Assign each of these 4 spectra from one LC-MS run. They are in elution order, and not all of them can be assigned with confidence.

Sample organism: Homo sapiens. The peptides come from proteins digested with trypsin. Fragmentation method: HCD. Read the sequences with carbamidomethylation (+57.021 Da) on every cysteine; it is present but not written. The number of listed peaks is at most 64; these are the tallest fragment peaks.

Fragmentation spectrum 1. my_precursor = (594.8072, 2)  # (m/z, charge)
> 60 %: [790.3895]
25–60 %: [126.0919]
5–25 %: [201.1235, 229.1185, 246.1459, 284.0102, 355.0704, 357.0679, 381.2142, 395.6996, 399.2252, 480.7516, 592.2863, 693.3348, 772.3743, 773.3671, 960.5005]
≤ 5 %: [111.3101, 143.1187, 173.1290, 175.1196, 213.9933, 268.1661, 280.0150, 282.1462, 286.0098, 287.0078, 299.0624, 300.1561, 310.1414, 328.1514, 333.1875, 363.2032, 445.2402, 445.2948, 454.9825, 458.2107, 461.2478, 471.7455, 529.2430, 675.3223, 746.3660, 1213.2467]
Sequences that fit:
#1 VEK(ac)PTMQASR 98%
Chemical formula: C49H85N15O17S
Calculated monoisotopic mass: 1187.5969 Da
Backbone bonds with an ion: 7 of 9
Protein's organism: Homo sapiens
Peak labels: 126.09 [K(ac)-NH3 immonium] | 143.12 [K(ac) immonium] | 175.12 [y1] | 201.12 [a2] | 229.12 [b2] | 268.17 [internal K(ac)P] | 282.15 [internal EK(ac)-H2O] | 300.16 [internal EK(ac)] | 333.19 [y3] | 381.21 [b3-H2O] | 395.70 [y7^2] | 399.23 [b3] | 458.21 [internal PTMQ] | 461.25 [y4] | 471.75 [y8-H2O^2] | 480.75 [y8^2] | 529.24 [internal PTMQA] | 592.29 [y5] | 675.32 [y6-H2O] | 693.33 [y6] | 772.37 [y7-H2O] | 773.37 [y7-NH3] | 790.39 [y7] | 960.50 [y8]

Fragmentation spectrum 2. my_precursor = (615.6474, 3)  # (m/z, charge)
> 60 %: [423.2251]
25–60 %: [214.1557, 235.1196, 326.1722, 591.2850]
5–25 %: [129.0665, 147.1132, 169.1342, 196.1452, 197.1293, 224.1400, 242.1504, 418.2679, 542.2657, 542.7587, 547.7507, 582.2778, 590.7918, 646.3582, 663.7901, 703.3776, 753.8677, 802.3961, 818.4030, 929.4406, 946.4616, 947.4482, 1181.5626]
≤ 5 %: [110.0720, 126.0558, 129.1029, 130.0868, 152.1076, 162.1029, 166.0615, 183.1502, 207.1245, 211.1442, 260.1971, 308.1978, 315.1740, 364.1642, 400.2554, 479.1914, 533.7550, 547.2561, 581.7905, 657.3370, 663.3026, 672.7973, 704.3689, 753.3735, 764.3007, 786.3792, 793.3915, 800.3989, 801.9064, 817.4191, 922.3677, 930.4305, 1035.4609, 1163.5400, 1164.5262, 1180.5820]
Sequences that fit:
#1 QIPPLDPHEN(deam)GNNGTIK 65%
#2 QIPPLDPHENGNN(deam)GTIK 20%
These differ only in where the modification sits.
Protein's organism: Homo sapiens
Peak labels, assuming the first: 110.07 [H immonium] | 129.10 [y1-H2O] | 130.09 [y1-NH3] | 147.11 [y1] | 214.16 [a2] | 224.14 [b2-H2O] | 242.15 [b2] | 260.20 [y2] | 308.20 [internal IPP] | 326.17 [internal PLD] | 364.16 [internal PHE] | 400.26 [y4-H2O] | 418.27 [y4] | 423.23 [internal PPLD] | 479.19 [internal DPHE] | 533.76 [y10-H2O^2] | 542.76 [y10^2] | 582.28 [y11-H2O^2] | 591.29 [y11^2] | 646.36 [y6] | 657.34 [internal PPLDPH] | 703.38 [y7] | 753.87 [y14^2] | 793.39 [y15-H2O^2] | 800.40 [y8-H2O] | 802.40 [y15^2] | 818.40 [y8] | 929.44 [y9-H2O] | 930.43 [y9-NH3] | 947.45 [y9] | 1163.54 [y11-H2O] | 1164.53 [y11-NH3] | 1181.56 [y11]

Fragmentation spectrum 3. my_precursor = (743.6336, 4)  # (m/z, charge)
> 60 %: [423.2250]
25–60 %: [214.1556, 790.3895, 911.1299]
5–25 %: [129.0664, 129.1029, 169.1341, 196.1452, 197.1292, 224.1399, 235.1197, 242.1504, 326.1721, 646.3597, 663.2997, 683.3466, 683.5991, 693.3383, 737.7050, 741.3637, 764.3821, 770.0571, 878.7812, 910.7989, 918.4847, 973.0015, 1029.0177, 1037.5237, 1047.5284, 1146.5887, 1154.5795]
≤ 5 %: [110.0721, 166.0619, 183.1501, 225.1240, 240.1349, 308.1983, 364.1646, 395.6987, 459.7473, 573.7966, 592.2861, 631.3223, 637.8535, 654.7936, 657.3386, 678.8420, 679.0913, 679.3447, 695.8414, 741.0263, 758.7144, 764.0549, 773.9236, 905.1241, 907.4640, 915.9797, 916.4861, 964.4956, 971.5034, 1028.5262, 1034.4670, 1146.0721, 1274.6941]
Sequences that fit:
#1 QIPPLDPHENGNNGTIKVEKPTMQASR 99%
Chemical formula: C126H207N39O42S
Calculated monoisotopic mass: 2970.4982 Da
Backbone bonds with an ion: 13 of 26
Protein's organism: Homo sapiens
Peak labels: 110.07 [H immonium] | 214.16 [a2] | 224.14 [b2-H2O] | 225.12 [b2-NH3] | 235.12 [internal PH] | 242.15 [b2] | 308.20 [internal IPP] | 326.17 [internal PLD] | 364.16 [internal PHE] | 395.70 [y7^2] | 423.23 [internal PPLD] | 459.75 [y8^2] | 573.80 [y10^2] | 592.29 [y5] | 637.85 [y11^2] | 646.36 [b6-H2O] | 657.34 [internal PPLDPH] | 683.35 [y25^4] | 683.60 [y25^4+i] | 693.34 [y6] | 737.71 [y20^3] | 770.06 [y21^3] | 790.39 [y7] | 907.46 [y17-NH3^2] | 910.80 [y25^3] | 911.13 [y25^3+i] | 915.98 [y17^2] | 916.49 [y17^2+i] | 918.48 [y8] | 964.50 [y18-NH3^2] | 973.00 [y18^2] | 1028.53 [y19-H2O^2] | 1029.02 [y19-NH3^2] | 1037.52 [y19^2] | 1047.53 [y9] | 1146.07 [y21-NH3^2] | 1146.59 [y10] | 1154.58 [y21^2] | 1274.69 [y11]

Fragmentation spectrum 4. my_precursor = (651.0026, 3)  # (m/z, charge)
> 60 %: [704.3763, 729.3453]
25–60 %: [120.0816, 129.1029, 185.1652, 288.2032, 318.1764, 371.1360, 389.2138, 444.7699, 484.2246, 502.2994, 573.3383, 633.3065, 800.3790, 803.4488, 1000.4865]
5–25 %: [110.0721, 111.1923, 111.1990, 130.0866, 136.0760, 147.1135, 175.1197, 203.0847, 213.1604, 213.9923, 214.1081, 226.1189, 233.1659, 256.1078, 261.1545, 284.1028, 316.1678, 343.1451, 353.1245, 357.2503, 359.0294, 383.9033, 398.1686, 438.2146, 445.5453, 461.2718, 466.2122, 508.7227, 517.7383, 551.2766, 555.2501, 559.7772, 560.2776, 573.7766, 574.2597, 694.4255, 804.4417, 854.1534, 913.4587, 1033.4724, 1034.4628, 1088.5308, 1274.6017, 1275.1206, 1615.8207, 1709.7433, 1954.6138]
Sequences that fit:
#1 ELKEHGPEN(deam)IVMAIAGNK 90%
Chemical formula: C84H139N23O28S
Calculated monoisotopic mass: 1949.9881 Da
Backbone bonds with an ion: 8 of 17
Protein's organism: Homo sapiens
Peak labels: 110.07 [H immonium] | 129.10 [y1-H2O] | 130.09 [y1-NH3] | 147.11 [y1] | 261.15 [y2] | 316.17 [internal MAI] | 318.18 [y3] | 389.21 [y4] | 502.30 [y5] | 573.34 [y6] | 704.38 [y7] | 803.45 [y8] | 1615.82 [b15-H2O]